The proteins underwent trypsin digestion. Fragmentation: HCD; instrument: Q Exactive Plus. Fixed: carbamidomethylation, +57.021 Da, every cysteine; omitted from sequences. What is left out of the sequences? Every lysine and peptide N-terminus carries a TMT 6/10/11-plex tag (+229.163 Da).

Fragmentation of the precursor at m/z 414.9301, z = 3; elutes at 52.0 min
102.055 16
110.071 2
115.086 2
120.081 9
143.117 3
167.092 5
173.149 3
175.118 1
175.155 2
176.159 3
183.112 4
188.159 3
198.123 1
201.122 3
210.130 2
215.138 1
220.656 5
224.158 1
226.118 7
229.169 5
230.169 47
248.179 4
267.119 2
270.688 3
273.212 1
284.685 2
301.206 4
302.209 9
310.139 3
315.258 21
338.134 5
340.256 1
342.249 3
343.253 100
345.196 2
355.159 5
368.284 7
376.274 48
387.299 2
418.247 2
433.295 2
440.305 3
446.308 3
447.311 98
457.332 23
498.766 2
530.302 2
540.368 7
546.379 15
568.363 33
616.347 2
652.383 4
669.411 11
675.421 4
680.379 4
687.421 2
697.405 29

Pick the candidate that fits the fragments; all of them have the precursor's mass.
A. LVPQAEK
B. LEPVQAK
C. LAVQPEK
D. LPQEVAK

Final answer: D, LPQEVAK. Tally of matched b and y ions: 2 for A, 4 for B, 2 for C and 9 for D.

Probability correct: 99%
Assignments: 376.274 = y1 | 447.311 = y2 | 224.158 = y2²⁺ | 546.379 = y3 | 675.421 = y4 | 343.253 = b1 | 440.305 = b2 | 568.363 = b3 | 697.405 = b4 | 680.379 = b4-NH3 | 315.258 = a1 | 540.368 = a3 | 669.411 = a4 | 198.123 = int(PQ-CO) | 226.118 = int(PQ) | 355.159 = int(PQE) | 102.055 = immonium E | 230.169 = cleaved tag